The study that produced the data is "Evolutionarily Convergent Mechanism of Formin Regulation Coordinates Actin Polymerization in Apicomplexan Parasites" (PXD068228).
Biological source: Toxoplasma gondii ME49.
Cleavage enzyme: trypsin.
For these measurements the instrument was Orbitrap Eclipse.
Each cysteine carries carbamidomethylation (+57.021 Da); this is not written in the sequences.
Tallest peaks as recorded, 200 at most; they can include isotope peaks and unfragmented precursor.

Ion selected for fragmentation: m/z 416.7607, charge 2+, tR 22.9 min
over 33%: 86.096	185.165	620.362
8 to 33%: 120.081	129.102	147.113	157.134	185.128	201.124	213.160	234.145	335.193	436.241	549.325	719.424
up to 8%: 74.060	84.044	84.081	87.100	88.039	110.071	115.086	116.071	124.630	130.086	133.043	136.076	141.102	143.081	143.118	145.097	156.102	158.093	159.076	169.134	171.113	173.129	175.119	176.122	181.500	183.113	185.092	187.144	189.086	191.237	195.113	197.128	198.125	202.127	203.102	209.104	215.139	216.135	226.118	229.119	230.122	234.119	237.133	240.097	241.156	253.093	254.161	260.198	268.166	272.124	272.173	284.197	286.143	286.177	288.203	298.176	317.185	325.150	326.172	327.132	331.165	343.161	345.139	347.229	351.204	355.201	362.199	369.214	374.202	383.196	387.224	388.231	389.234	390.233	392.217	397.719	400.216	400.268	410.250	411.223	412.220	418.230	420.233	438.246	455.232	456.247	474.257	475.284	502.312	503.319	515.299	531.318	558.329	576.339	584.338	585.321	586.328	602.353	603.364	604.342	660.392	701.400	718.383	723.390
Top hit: LVAITTSK (99%)
Modified residues: none; Chemical formula: C37H69N9O12; Monoisotopic mass: 831.5066 Da; Mass error: +0.3 ppm; Intensity explained: 71%; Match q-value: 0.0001; Protein match: Rhoptry kinase family protein ROP40 (Incomplete catalytic triad) (ROP40, S8G8N6); Position in protein: 367-374; Neutral mass: 831.507 Da; Order not fixed by the main ion series: L1-V2
Fragment annotation: [(147.113, "y1"), (234.145, "y2"), (335.193, "y3"), (436.241, "y4"), (549.325, "y5"), (620.362, "y6"), (213.160, "b2"), (284.197, "b3"), (129.102, "y1-H2O"), (130.086, "y1-NH3"), (216.135, "y2-H2O"), (317.185, "y3-H2O"), (418.230, "y4-H2O"), (531.318, "y5-H2O"), (602.353, "y6-H2O"), (185.165, "a2"), (143.118, "int VA-CO"), (157.134, "int AI-CO"), (171.113, "int VA"), (185.092, "int TT-H2O"), (185.128, "int AI"), (187.144, "int IT-CO"), (189.086, "int TS"), (197.128, "int IT-H2O"), (203.102, "int TT"), (215.139, "int IT"), (268.166, "int AIT-H2O"), (286.177, "int AIT"), (387.224, "int AITT"), (74.060, "imm. T"), (84.081, "imm. K-NH3"), (86.096, "imm. L/I"), (87.100, "imm. L/I M+1")]